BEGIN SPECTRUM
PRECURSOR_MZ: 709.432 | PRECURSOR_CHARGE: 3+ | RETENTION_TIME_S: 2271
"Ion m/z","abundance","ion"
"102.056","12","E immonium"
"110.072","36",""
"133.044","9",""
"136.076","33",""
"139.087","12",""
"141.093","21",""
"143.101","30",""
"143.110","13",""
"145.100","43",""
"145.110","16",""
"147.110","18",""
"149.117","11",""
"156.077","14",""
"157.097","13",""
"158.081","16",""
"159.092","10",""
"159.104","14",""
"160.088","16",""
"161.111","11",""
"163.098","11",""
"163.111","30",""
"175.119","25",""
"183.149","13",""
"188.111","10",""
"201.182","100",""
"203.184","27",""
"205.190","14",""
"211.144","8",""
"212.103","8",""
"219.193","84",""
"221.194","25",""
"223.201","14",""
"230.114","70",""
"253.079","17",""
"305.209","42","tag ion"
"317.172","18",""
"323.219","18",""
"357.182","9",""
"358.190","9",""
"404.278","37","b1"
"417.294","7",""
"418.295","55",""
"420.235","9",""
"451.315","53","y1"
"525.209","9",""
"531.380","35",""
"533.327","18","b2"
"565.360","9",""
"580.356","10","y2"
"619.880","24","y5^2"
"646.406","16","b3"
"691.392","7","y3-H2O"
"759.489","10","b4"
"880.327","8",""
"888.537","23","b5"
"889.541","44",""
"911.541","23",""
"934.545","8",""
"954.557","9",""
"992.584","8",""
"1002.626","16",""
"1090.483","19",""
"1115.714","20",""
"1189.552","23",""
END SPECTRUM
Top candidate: [iTRAQ8plex]-VELLEPK[iTRAQ8plex]EEK[iTRAQ8plex]
Certainty: 0.90
Could also be: -
Bonds covered: 7 of 9 | Source protein: Uncharacterized protein (C7M84_007782, A0A3R7PQB2) | Location: 52-61

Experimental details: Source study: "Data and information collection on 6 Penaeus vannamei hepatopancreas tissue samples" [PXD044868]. The biological material was derived from Penaeus vannamei. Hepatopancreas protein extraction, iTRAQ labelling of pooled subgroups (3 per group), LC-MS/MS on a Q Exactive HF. Conditions of this sample: material: hepatopancreas; treatment: white spot syndrome virus infection; time: 12 h post infection. Cleavage enzyme: trypsin. The peptides were measured on Q Exactive HF.